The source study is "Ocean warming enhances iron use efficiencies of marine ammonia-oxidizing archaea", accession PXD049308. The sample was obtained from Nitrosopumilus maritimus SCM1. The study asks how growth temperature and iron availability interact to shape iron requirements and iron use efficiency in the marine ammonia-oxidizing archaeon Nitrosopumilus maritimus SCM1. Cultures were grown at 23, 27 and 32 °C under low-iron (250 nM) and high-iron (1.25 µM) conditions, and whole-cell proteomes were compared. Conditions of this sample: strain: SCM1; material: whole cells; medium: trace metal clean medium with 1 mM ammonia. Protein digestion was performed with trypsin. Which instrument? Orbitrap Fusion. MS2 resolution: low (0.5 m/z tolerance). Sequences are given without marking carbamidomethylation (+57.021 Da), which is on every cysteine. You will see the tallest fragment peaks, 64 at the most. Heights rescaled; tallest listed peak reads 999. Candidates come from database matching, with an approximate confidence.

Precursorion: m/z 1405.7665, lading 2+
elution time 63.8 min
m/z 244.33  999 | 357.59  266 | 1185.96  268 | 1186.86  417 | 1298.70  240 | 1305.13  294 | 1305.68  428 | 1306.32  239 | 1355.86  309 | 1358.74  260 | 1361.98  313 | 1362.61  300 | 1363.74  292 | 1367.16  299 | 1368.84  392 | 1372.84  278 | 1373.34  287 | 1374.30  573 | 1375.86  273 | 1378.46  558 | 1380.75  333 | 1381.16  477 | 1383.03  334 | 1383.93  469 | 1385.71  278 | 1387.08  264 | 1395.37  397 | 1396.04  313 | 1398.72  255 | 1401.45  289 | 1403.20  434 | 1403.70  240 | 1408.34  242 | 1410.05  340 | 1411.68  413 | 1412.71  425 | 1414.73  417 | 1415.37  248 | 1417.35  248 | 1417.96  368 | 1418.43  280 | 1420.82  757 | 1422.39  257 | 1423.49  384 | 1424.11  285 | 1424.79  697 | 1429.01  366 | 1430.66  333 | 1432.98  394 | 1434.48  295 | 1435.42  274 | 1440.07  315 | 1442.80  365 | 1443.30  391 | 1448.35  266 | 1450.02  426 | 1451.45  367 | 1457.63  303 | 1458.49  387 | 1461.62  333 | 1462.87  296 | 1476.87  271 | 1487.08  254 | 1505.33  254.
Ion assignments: 244.33 -> y2 | 1412.71 -> y13 iso1 | 1411.68 -> y13 | 1305.13 -> y24(2+) | 1185.96 -> y11 | 1298.70 -> y12
Top candidate: TTPLNLSENSLNDLIQSSINSLVIPK
Certainty: 60%
Neutral mass: 2809.518 Da